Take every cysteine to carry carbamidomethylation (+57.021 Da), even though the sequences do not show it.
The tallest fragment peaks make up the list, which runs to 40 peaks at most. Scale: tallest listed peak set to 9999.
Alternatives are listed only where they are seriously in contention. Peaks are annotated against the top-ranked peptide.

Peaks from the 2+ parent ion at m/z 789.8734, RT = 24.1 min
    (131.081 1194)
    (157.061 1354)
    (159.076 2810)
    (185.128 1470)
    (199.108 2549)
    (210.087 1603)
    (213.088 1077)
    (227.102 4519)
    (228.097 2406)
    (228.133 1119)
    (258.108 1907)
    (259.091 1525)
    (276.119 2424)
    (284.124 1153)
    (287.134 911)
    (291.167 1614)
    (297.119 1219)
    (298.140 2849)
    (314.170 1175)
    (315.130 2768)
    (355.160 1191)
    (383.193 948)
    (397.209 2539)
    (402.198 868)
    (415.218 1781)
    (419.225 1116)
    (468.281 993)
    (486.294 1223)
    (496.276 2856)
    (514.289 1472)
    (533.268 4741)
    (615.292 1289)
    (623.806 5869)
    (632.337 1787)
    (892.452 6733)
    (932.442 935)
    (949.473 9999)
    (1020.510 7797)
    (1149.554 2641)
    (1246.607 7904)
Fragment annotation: 131.081 = a2, 159.076 = b2, 199.108 = int(PE-CO), 227.102 = int(PE), 228.097 = b3-H2O, 258.108 = int(EAG), 291.167 = y3, 298.140 = int(PEA), 315.130 = b4-H2O, 355.160 = int(PEAG), 402.198 = y4-NH3, 419.225 = y4, 533.268 = y5, 615.292 = y12-NH3^2+, 623.806 = y12^2+, 632.337 = y6, 892.452 = y8, 932.442 = y9-NH3, 949.473 = y9, 1020.510 = y10, 1149.554 = y11, 1246.607 = y12
Candidate: ASSSPEAGPYVNQGSK
Match probability: 99%
Modified residues: none
Chemical formula: C66H103N19O26
Calculated mass: 1577.7322 Da
Precursor mass error: +0.1 ppm
Share of listed intensity explained: 74%
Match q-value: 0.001
Precursor neutral mass: 1577.732 Da
Order not shown by the fragments: A1-S2, P9-Y10, G14-K16

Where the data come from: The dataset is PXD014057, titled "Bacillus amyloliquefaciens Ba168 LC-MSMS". The sample was obtained from Bacillus amyloliquefaciens. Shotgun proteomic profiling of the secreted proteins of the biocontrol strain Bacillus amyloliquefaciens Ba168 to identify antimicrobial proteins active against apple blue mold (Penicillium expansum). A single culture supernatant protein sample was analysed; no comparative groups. Sample conditions: strain: Ba168 (CGMCC 6462); material: culture supernatant proteins; medium: inorganic nitrogen medium (glucose, ammonium sulfate); time: 72 h; extract: ammonium sulfate precipitate, tryptic digest. Protease: trypsin. Data acquired on Q Exactive.